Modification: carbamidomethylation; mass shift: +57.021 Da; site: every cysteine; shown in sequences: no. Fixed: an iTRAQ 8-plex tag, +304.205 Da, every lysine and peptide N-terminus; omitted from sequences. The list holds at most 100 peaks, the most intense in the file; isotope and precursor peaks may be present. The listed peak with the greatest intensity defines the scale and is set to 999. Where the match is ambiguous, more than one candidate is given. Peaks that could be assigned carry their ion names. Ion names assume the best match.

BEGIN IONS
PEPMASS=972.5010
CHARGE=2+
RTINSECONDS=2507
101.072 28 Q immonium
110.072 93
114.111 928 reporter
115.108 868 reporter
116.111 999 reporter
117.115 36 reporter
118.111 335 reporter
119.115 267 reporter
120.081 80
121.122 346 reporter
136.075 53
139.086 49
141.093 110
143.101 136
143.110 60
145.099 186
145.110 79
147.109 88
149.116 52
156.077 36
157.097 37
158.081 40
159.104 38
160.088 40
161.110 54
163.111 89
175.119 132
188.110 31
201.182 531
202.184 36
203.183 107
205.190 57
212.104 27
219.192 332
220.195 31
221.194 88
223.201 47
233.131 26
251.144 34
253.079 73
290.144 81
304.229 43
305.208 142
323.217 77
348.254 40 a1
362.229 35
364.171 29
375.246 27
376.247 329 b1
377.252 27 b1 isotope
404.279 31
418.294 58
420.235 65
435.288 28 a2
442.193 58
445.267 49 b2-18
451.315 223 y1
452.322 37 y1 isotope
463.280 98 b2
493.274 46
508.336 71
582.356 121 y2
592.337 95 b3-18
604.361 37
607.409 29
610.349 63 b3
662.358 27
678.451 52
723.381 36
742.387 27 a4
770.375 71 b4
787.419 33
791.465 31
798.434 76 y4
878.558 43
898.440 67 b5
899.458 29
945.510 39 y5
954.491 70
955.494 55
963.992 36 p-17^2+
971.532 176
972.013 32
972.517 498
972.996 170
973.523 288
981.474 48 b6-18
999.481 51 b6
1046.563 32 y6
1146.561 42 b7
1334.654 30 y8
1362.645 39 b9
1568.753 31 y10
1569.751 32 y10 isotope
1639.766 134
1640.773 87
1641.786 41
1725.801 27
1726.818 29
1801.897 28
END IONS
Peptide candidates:
1) ASFCQTFSEMK (high, 90%)
Monoisotopic mass: 1942.9742 Da; Precursor mass error: +6.8 ppm; Explained intensity: 50%; Bonds covered: 9 of 10; From protein: Cytochrome c oxidase subunit 4 (C7M84_021591, A0A423U8F6); Residues: 93-103; Order not fixed by the main ion series: S8-E9

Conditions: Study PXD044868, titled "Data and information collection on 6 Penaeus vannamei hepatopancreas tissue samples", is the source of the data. The sample comes from Penaeus vannamei. Enzyme: trypsin. MS used: Q Exactive HF.